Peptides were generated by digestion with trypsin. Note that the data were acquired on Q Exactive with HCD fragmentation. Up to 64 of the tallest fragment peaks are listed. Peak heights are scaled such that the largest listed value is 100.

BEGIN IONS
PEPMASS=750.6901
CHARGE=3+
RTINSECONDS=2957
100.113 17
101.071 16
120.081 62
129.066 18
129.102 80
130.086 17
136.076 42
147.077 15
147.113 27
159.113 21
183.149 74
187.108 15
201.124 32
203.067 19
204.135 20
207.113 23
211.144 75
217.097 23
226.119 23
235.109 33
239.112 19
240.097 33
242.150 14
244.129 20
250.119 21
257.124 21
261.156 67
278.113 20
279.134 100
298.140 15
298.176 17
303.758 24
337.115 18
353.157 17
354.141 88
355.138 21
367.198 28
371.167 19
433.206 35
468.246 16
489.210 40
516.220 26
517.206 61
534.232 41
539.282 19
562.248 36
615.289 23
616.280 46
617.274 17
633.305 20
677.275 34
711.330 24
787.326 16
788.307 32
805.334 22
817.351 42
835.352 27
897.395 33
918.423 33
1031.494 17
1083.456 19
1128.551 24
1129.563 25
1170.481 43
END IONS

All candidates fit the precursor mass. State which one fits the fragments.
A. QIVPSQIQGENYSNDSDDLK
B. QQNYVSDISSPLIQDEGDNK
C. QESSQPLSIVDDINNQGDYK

The answer is B, QQNYVSDISSPLIQDEGDNK. Counting the matched b and y ions gives 3 for A, 14 for B and 1 for C.

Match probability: 0.99
Peaks accounted for: {"a1": 101.071, "y1-18": 129.102, "y1-17": 130.086, "immonium Y": 136.076, "y1": 147.113, "VS-28 internal": 159.113, "PL-28 internal": 183.149, "VS internal": 187.108, "IS internal": 201.124, "SD internal": 203.067, "PL internal": 211.144, "b2-18": 239.112, "b2-17": 240.097, "IQ internal": 242.150, "y2-17": 244.129, "NY-28 internal": 250.119, "b2": 257.124, "y2": 261.156, "NY internal": 278.113, "SPL internal": 298.176, "b3-18": 353.157, "b3-17": 354.141, "b3": 371.167, "y4": 433.206, "b4-18": 516.220, "b4-17": 517.206, "b4": 534.232, "y5": 562.248, "b5-18": 615.289, "b5-17": 616.280, "b5": 633.305, "y6": 677.275, "y7-18": 787.326, "y7-17": 788.307, "y7": 805.334, "b7-18": 817.351, "b7": 835.352, "y8": 918.423, "y9": 1031.494, "y10": 1128.551, "y10 isotope": 1129.563}